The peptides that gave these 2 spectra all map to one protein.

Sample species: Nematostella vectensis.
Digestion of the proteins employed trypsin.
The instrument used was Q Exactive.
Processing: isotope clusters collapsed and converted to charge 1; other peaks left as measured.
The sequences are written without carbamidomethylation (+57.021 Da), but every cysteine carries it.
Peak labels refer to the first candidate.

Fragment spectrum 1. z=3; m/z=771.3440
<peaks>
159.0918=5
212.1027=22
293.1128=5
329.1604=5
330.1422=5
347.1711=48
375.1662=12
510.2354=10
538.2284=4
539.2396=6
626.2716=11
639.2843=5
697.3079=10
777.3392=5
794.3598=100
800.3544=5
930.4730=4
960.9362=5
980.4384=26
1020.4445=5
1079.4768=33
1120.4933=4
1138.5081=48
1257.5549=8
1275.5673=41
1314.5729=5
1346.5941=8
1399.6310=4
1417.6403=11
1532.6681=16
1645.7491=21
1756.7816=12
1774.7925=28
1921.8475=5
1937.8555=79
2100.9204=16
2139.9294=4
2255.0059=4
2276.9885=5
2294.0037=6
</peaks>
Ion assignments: y(4) at 539.2396 | y(5) +S at 626.2716 | y(6) +A at 697.3079 | y(7) +P at 794.3598 | y(8) +W at 980.4384 | y(10) +GT at 1138.5081 | y(11) +H at 1275.5673 | y(12) +A at 1346.5941 | y(13) +A at 1417.6403 | y(14) +D at 1532.6681 | y(15) +L at 1645.7491 | y(16) +E at 1774.7925 | y(17) +Y at 1937.8555 | y(18) +Y at 2100.9204 | y(19)++ +G at 1079.4768 | y(20) +P at 2255.0059 | b(3) +GPG at 212.1027 | b(4) +Y at 375.1662 | b(5) +Y at 538.2284 | y(7)-NH3 at 777.3392 | y(10)-H2O at 1120.4933 | y(11)-H2O at 1257.5549 | y(13)-H2O at 1399.6310 | y(16)-H2O at 1756.7816 | y(19)-H2O at 2139.9294 | b(13)-H2O at 1314.5729 | a(4) at 347.1711 | a(5) at 510.2354 | int. YE at 293.1128 | W immonium at 159.0918
Top hit: GPGYYELDAAHGTWPASGFCR [0.99]

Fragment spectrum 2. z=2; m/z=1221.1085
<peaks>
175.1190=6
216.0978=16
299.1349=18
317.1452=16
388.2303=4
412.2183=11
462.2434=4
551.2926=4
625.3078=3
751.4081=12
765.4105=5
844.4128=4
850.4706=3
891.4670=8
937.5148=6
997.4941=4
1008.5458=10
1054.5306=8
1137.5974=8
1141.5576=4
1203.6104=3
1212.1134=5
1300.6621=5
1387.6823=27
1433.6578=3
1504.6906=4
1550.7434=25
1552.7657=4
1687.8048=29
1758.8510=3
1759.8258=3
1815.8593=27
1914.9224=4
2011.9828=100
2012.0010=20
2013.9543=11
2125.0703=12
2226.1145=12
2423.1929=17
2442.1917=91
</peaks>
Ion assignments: y(1) +R at 175.1190 | y(3) +NV at 388.2303 | y(4) +Y at 551.2926 | y(6) +SL at 751.4081 | y(7) +V at 850.4706 | y(8) +S at 937.5148 | y(9) +A at 1008.5458 | y(10) +E at 1137.5974 | y(11) +Y at 1300.6621 | y(12) +S at 1387.6823 | y(13) +Y at 1550.7434 | y(14) +H at 1687.8048 | y(14)++ at 844.4128 | y(15) +A at 1758.8510 | y(16) +G at 1815.8593 | y(17) +V at 1914.9224 | y(18) +P at 2011.9828 | y(19) +L at 2125.0703 | y(20) +T at 2226.1145 | b(2) +SQ at 216.0978 | b(3) +T at 317.1452 | b(9) at 891.4670 | b(10) +Y at 1054.5306 | b(11) +S at 1141.5576 | b(13) +YE at 1433.6578 | b(14) +A at 1504.6906 | y(18)-H2O++ at 997.4941 | b(3)-H2O at 299.1349 | b(4)-H2O at 412.2183 | b(17)-H2O at 1759.8258 | p-H2O++ at 1212.1134 | int. PVGAH at 462.2434 | int. PVGAHY at 625.3078
Top hit: SQTLPVGAHYSYEASVSLYNVR [0.99]

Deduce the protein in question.
3-keto-disaccharide hydrolase domain-containing protein (NEMVEDRAFT_v1g246689, A7SQ30).

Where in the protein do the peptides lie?
SQTLPVGAHYSYEASVSLYNVR (59-80), GPGYYELDAAHGTWPASGFCR (401-421).

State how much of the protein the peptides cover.
covered=43; length=748 residues; coverage=6%